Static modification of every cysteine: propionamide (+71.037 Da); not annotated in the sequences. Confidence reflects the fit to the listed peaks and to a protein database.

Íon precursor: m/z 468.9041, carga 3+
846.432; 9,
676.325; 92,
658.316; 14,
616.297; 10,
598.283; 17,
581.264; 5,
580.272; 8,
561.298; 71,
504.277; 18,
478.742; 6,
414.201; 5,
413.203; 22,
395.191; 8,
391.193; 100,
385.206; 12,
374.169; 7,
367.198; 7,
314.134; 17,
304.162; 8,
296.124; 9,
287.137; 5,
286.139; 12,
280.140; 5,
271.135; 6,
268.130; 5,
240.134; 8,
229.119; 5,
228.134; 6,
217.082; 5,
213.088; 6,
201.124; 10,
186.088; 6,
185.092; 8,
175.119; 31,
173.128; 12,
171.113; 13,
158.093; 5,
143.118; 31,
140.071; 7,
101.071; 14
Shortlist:
  ETTVQGLDGLSER, probability 0.99
PTMs: none
Formula: C57H97N17O24
Mass error: +0.9 ppm
Intensity explained: 86%
Bond coverage: 8 of 12
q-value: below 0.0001
Peak assignments: 175.119 -> y1 | 304.162 -> y2 | 391.193 -> y3 | 504.277 -> y4 | 561.298 -> y5 | 676.325 -> y6 | 846.432 -> y8 | 616.297 -> b6 | 158.093 -> y1-NH3 | 287.137 -> y2-NH3 | 374.169 -> y3-NH3 | 658.316 -> y6-H2O | 478.742 -> y9-H2O^2+ | 213.088 -> b2-H2O | 314.134 -> b3-H2O | 413.203 -> b4-H2O | 598.283 -> b6-H2O | 143.118 -> int GL-CO | 171.113 -> int GL | 173.128 -> int TV-CO | 186.088 -> int QG | 201.124 -> int TV | 217.082 -> int SE | 228.134 -> int VQ | 229.119 -> int LD | 286.139 -> int GLD | 414.201 -> int QGLD | 101.071 -> Imm-Q

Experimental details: Organism of origin: Bos taurus. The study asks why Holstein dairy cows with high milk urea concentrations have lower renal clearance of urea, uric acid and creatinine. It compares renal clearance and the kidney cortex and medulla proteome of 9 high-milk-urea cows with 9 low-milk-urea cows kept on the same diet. The sample: strain: German Holstein; material: kidney cortex and medulla; medium: total mixed ration, 15% crude protein. The digesting enzyme was trypsin. Acquired on Q Exactive HF.